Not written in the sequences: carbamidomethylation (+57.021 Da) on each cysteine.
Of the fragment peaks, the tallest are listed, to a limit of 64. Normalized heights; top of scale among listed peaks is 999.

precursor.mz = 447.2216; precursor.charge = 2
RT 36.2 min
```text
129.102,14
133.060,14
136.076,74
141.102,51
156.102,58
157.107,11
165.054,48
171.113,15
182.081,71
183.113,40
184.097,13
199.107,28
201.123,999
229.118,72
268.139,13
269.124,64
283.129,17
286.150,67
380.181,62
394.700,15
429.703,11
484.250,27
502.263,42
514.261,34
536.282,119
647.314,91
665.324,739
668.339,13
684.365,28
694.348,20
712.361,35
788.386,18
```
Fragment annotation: 182.081 (y1 +Y); 283.129 (y2 +T); 380.181 (y3 +P); 536.282 (y4 +R); 665.324 (y5 +E); 229.118 (b2 +DI); 514.261 (b4 +ER); 712.361 (b6 +PT); 647.314 (y5-H2O); 694.348 (b6-H2O); 201.123 (a2); 684.365 (a6); 171.113 (int(PT-CO)); 199.107 (int(PT)); 268.139 (int(ER-H2O)); 286.150 (int(ER)); 484.250 (int(ERPT)); 136.076 (imm Y)
Shortlist:
* DIERPTY | 99%
PTMs: none; Chemical formula: C39H60N10O14; Calculated monoisotopic mass: 892.4290 Da; Precursor error: -0.4 ppm; Matched intensity: 86%

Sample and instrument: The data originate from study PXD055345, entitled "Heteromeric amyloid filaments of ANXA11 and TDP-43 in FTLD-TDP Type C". Sample source (organism): Homo sapiens. Sample conditions: material: prefrontal cortex, sarkosyl-insoluble filament extract; clinical group: FTLD-TDP type C; extract: sarkosyl-insoluble, chymotrypsin digest; fraction: 1. Protein digestion was performed with chymotrypsin. Acquired on Q Exactive Plus with HCD.